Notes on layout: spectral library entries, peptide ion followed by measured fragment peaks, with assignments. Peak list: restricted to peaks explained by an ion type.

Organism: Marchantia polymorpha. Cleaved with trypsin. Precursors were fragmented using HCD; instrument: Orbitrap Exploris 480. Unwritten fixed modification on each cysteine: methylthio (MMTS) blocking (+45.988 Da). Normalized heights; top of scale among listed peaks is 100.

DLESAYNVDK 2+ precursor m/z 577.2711
<peaks>
129.102 24 <y1-18>,
130.086 7 <y1-17>,
136.075 31 <Y immonium>,
147.113 12 <y1>,
201.123 100 <a2>,
215.139 5 <internal LE-28>,
229.118 23 <b2>,
243.134 3 <internal LE>,
250.118 21 <internal YN-28>,
262.139 11 <y2>,
278.113 9 <internal YN>,
361.208 6 <y3>,
436.181 4 <internal SAYN>,
475.250 9 <y4>,
638.314 11 <y5>,
709.355 6 <y6>,
796.382 21 <y7>,
907.409 6 <y8-18>,
925.425 16 <y8>
</peaks>
Probability: 99%

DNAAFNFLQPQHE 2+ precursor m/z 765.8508
<peaks>
120.081 29 <F immonium>,
202.082 8 <a2>,
212.066 7 <b2-18>,
230.077 77 <b2>,
262.118 14 <internal FN>,
285.119 74 <y2>,
301.114 73 <b3>,
355.124 10 <b4-17>,
363.176 13 <internal PQH>,
372.150 19 <b4>,
413.178 6 <y3>,
492.219 13 <y4-18>,
510.230 100 <y4>,
616.236 6 <b6-17>,
620.276 13 <y5-18>,
621.262 23 <y5-17>,
751.376 12 <y6>,
898.442 9 <y7>,
1012.483 15 <y8>,
1159.553 12 <y9>
</peaks>
Probability: 99%

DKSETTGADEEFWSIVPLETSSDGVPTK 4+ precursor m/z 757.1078
<peaks>
120.081 69 <F immonium>,
129.102 20 <y1-18>,
147.113 15 <y1>,
159.091 94 <W immonium>,
171.112 6 <internal PT-28>,
173.128 26 <internal SI-28>,
183.149 36 <internal PL-28>,
199.107 9 <internal PT>,
201.123 26 <internal SI>,
211.144 32 <internal PL>,
217.082 6 <internal SE>,
226.117 8 <b2-18>,
244.128 9 <b2>,
245.076 11 <internal DE>,
248.161 12 <y2>,
256.107 7 <internal WS-18>,
274.118 7 <internal WS>,
327.201 8 <y3-18>,
334.153 10 <internal FW>,
340.186 29 <internal PLE>,
345.213 100 <y3>,
369.191 19 <internal WSI-18>,
374.119 7 <internal DEE>,
387.200 7 <internal WSI>,
441.233 8 <internal PLET>,
460.201 6 <b4>,
501.302 24 <y5>,
561.248 6 <b5>,
606.807 16 <y12-18^2>,
615.813 31 <y12^2>,
616.323 21 <y6>,
665.343 7 <y13^2>,
703.362 29 <y7>,
719.316 7 <b7>,
783.322 10 <b14-18^2>,
790.393 24 <y8>,
891.441 38 <y9>,
905.381 19 <b9>,
1002.470 9 <y10-18>,
1020.482 31 <y10>,
1034.419 13 <b10>,
1133.560 8 <y11>,
1145.453 6 <b11-18>,
1163.465 28 <b11>,
1212.612 15 <y12-18>,
1230.620 46 <y12>,
1310.536 25 <b12>,
1566.628 6 <b14-17>
</peaks>
Probability: 99%

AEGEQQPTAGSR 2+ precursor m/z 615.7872
<peaks>
173.092 20 <a2>,
175.119 5 <y1>,
187.072 9 <internal EG>,
201.087 16 <b2>,
240.098 5 <b3-18>,
257.124 5 <internal QQ>,
258.108 11 <b3>,
262.151 3 <y2>,
297.120 4 <internal GEQ-18>,
315.129 9 <internal GEQ>,
319.172 9 <y3>,
359.156 4 <a4>,
369.140 5 <b4-18>,
387.150 5 <b4>,
390.209 5 <y4>,
491.255 5 <y5>,
570.296 5 <y6-18>,
571.282 5 <y6-17>,
588.309 100 <y6>,
698.359 4 <y7-18>,
699.348 7 <y7-17>,
716.367 28 <y7>,
827.402 8 <y8-17>,
844.426 22 <y8>,
973.468 4 <y9>,
1030.492 25 <y10>
</peaks>
Probability: 99%

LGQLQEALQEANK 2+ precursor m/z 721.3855
<peaks>
129.102 25 <y1-18>,
130.086 6 <y1-17>,
143.118 4 <a2>,
147.113 11 <y1>,
171.113 19 <b2>,
186.087 26 <internal GQ>,
214.155 8 <internal QL-28>,
242.149 22 <internal QL>,
244.128 7 <y2-17>,
258.108 14 <internal QE>,
261.155 19 <y2>,
271.176 12 <a3>,
299.171 100 <b3>,
313.187 4 <internal ALQ>,
329.145 11 <internal QEA>,
332.192 17 <y3>,
353.181 8 <internal LQE-18>,
371.191 9 <internal LQE>,
384.259 6 <a4>,
412.255 16 <b4>,
442.229 13 <internal LQEA>,
443.226 7 <y4-18>,
461.235 23 <y4>,
506.755 5 <y9-18^2>,
523.287 6 <b5-17>,
571.279 10 <y5-18>,
572.266 13 <y5-17>,
589.292 23 <y5>,
627.324 11 <y11-18^2>,
702.377 30 <y6>,
740.394 4 <b7>,
773.414 42 <y7>,
884.446 10 <y8-18>,
885.435 5 <y8-17>,
902.457 51 <y8>,
1012.507 9 <y9-18>,
1013.489 36 <y9-17>,
1030.514 44 <y9>,
1126.575 4 <y10-17>,
1143.601 34 <y10>,
1328.680 6 <y12>
</peaks>
Probability: 99%

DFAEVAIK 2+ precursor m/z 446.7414
<peaks>
120.081 35 <F immonium>,
129.102 7 <y1-18>,
130.086 6 <y1-17>,
147.113 16 <y1>,
157.133 2 <internal AI-28>,
171.112 2 <internal VA>,
173.092 2 <internal AE-28>,
185.128 1 <internal AI>,
191.118 2 <internal FA-28>,
201.087 10 <internal AE>,
201.123 1 <internal EV-28>,
219.113 1 <internal FA>,
229.118 2 <internal EV>,
235.107 100 <a2>,
242.186 2 <y2-18>,
245.092 4 <b2-18>,
260.196 12 <y2>,
263.102 12 <b2>,
282.145 2 <internal AEV-18>,
300.155 24 <internal AEV>,
331.233 12 <y3>,
334.139 2 <b3>,
371.192 22 <internal AEVA>,
413.239 1 <internal EVAI>,
430.301 10 <y4>,
541.333 3 <y5-18>,
559.344 11 <y5>,
630.381 36 <y6>
</peaks>
Probability: 99%